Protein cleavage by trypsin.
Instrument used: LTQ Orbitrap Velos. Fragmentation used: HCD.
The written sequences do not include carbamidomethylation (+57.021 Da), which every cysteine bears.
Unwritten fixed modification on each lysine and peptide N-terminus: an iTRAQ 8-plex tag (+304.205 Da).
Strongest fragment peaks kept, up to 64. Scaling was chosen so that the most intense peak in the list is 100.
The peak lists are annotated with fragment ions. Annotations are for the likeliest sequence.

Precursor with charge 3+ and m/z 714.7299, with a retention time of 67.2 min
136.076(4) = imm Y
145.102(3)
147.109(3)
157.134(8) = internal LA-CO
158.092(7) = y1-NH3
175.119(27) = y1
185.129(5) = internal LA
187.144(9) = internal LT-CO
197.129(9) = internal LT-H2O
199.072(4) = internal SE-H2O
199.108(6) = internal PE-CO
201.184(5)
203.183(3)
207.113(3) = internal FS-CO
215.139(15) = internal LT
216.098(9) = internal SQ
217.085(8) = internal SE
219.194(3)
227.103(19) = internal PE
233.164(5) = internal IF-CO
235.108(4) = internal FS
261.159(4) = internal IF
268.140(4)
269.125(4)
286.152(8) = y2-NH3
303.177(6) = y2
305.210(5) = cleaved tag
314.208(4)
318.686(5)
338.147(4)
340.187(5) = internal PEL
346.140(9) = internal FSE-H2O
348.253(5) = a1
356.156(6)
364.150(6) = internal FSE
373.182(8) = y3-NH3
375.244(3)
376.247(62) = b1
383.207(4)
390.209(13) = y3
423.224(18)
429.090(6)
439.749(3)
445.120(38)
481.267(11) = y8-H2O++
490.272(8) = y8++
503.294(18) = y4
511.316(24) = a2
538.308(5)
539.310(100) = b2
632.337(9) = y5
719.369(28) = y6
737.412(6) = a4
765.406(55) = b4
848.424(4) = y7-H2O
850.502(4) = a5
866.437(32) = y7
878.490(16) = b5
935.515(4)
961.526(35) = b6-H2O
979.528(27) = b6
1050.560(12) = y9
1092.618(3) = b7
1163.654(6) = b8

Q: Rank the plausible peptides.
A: AYPELTLAIFSEISQR (99%)

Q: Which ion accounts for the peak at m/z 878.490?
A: At m/z 878.490: b5, corresponding to the first 5 residues (AYPEL), charge 1+.